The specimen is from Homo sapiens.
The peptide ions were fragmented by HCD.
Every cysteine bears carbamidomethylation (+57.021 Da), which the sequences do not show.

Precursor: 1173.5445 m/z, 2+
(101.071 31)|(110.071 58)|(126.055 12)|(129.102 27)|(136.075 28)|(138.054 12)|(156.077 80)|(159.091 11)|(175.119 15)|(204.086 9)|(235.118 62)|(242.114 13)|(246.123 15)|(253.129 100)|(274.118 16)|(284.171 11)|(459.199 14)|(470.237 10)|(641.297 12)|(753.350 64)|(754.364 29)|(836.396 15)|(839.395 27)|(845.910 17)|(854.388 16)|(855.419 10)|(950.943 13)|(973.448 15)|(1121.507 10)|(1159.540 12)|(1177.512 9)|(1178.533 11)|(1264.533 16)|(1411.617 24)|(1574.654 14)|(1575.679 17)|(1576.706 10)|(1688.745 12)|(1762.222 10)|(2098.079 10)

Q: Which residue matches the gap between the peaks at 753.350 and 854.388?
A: The observed gap, 101.038, agrees with the residue mass of threonine (T), 101.048.

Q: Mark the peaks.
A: 284.171 (y2 +HK), 470.237 (y4 +GE), 753.350 (y7 +PGE), 854.388 (y8 +T), 1177.512 (y11 +GHE), 1264.533 (y12 +S), 1411.617 (y13 +F), 274.118 (b2 +SW), 459.199 (b4 +QG), 845.910 (b15²⁺), 129.102 (y1-H2O), 836.396 (y8-H2O), 1121.507 (y20-NH3²⁺), 641.297 (b6-H2O), 1576.706 (b14-NH3), 246.123 (a2), 101.071 (Imm-Q), 110.071 (Imm-H), 136.075 (Imm-Y), 159.091 (Imm-W)

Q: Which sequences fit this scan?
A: SWQGVTIYFSGHETPGEGEHK, high, 99%

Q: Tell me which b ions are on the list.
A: b2, b4 and b15.

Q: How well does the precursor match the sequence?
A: theoretical_mz=1173.5429; error=+1.4 ppm.